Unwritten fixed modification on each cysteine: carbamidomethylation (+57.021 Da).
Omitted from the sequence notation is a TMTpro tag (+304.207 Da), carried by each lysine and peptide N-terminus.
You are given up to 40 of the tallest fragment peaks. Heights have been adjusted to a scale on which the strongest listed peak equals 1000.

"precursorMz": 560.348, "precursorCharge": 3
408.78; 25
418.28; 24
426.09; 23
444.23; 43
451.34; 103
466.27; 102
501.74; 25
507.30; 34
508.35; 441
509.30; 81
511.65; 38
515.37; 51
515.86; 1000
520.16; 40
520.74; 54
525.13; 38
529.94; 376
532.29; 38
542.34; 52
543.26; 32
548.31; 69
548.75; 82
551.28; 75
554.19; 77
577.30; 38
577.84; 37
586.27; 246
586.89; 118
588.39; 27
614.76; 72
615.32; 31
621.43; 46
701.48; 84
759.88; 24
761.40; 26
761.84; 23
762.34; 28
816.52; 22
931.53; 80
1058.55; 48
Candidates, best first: {"IGLIGENGLGK": 0.99}
Modifications: only the fixed ones | Formula: C63[13C]14H133N15[15N]4O21 | Share of listed intensity explained: 38% | Backbone bonds with an ion: 6 of 10 | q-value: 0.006 | Protein: ATPase component of ABC transporter (KY5_0005c, A0A291QNM4) | Residues: 51-61 | Organism: Streptomyces formicae | Neutral mass: 1678.022 Da | Order not fixed by the main ion series: G2-L3, G5-G8
Peaks accounted for:
408.78; 25 = unknown
418.28; 24 = b1+
426.09; 23 = unknown
444.23; 43 = unknown
451.34; 103 = y1+
466.27; 102 = unknown
501.74; 25 = unknown
507.30; 34 = unknown
508.35; 441 = y2+
509.30; 81 = y2+ 13C
511.65; 38 = unknown
515.37; 51 = unknown
515.86; 1000 = unknown
520.16; 40 = unknown
520.74; 54 = unknown
525.13; 38 = unknown
529.94; 376 = b8++
532.29; 38 = unknown
542.34; 52 = unknown
543.26; 32 = unknown
548.31; 69 = unknown
548.75; 82 = unknown
551.28; 75 = unknown
554.19; 77 = unknown
577.30; 38 = unknown
577.84; 37 = unknown
586.27; 246 = b9++
586.89; 118 = unknown
588.39; 27 = b3+
614.76; 72 = unknown
615.32; 31 = unknown
621.43; 46 = y3+
701.48; 84 = b4+
759.88; 24 = unknown
761.40; 26 = unknown
761.84; 23 = unknown
762.34; 28 = unknown
816.52; 22 = unknown
931.53; 80 = unknown
1058.55; 48 = b8+

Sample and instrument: Organism: Streptomyces formicae. Conditions of this sample: material: whole-cell biomass; medium: SFM agar; time: 5 days growth. Peptides were generated by digestion with trypsin. Instrument = Orbitrap Eclipse; fragmentation = CID. Fragment tolerance: 0.5 m/z.